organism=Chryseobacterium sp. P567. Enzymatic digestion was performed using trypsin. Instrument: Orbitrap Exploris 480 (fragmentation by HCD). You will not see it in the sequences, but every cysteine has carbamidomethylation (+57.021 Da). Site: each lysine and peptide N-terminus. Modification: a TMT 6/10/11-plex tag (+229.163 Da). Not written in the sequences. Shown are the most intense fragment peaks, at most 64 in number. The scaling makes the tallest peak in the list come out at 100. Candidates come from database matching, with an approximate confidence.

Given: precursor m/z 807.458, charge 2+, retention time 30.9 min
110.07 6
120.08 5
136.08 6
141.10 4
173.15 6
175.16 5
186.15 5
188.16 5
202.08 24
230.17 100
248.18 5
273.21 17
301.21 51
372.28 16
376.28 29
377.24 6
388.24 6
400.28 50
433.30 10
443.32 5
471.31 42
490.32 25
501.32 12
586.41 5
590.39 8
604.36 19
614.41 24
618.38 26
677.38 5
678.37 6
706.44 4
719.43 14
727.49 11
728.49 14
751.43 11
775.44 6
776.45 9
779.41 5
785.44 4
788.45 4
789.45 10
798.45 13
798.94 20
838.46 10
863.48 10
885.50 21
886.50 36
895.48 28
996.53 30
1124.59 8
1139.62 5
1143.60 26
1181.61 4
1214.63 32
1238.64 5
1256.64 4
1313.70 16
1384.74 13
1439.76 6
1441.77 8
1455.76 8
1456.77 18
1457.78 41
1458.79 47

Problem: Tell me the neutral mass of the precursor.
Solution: 1612.901 Da. Working: subtract the proton mass 1.00728 from the m/z, then multiply by 2.

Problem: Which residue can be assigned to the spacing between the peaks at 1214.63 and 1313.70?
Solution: Gap 99.07: valine (V), residue mass 99.07.

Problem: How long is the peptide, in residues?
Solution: It contains 12 residues.

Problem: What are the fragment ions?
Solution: [(376.28, "y1"), (433.30, "y2"), (490.32, "y3"), (604.36, "y4"), (751.43, "y5"), (838.46, "y6"), (895.48, "y7"), (996.53, "y8"), (1143.60, "y9"), (1214.63, "y10"), (1313.70, "y11"), (301.21, "b1"), (400.28, "b2"), (471.31, "b3"), (618.38, "b4"), (719.43, "b5"), (776.45, "b6"), (863.48, "b7"), (1124.59, "b9"), (1181.61, "b10"), (1238.64, "b11"), (273.21, "a1"), (372.28, "a2"), (443.32, "a3"), (590.39, "a4"), (798.45, "p-18^2+"), (798.94, "p-17^2+"), (120.08, "immonium F"), (230.17, "cleaved tag")]

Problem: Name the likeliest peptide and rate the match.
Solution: AVAFTGSFNGGK
Est. probability: 0.99

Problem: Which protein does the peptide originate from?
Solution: Aldehyde dehydrogenase (NADP(+)) (EG352_03675, A0AAD0YUL6, Chryseobacterium indologenes), residues 199 to 210.

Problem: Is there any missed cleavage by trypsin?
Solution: None were missed.

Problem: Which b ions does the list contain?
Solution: b1, b2, b3, b4, b5, b6, b7, b9, b10 and b11.